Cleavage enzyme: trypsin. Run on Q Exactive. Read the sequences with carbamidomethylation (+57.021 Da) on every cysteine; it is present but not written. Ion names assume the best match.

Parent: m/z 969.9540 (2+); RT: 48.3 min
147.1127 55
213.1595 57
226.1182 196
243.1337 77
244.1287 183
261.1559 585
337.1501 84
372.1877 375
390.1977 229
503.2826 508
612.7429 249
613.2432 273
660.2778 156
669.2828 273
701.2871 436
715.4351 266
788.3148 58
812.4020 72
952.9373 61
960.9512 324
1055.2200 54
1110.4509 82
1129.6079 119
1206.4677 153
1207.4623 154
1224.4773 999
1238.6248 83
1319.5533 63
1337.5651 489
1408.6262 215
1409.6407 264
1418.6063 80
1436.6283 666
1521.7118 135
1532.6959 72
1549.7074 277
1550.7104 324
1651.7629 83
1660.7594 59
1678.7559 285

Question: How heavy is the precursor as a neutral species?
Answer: 1937.893 Da, where the mass equals 2 times (m/z − 1.00728).

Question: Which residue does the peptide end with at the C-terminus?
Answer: K (lysine).

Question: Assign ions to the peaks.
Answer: 1224.4773 = b11 | 1436.6283 = b13 | 261.1559 = y2 | 503.2826 = y4 | 1337.5651 = b12 | 701.2871 = b6 | 372.1877 = y3-H2O | 960.9512 = precursor-H2O++ | 1550.7104 = b14 iso1 | 1678.7559 = b15 | 1549.7074 = b14 | 613.2432 = b11++ iso1 | 669.2828 = b12++ | 715.4351 = y6 | 1409.6407 = a13 iso1 | 612.7429 = b11++ | 390.1977 = y3 | 1408.6262 = a13 | 244.1287 = y2-NH3 | 660.2778 = b12-H2O++ | 1207.4623 = b11-H2O iso1 | 1206.4677 = b11-H2O | 1521.7118 = a14 | 1238.6248 = y11 | 1418.6063 = b13-H2O | 243.1337 = internal-LE | 1532.6959 = b14-NH3 | 812.4020 = y14++ | 1319.5533 = b12-H2O | 1660.7594 = b15-H2O | 788.3148 = b7 | 213.1595 = internal-LV | 147.1127 = y1

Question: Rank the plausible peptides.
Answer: {"EADRNDSGTYDLVLENK": 0.99}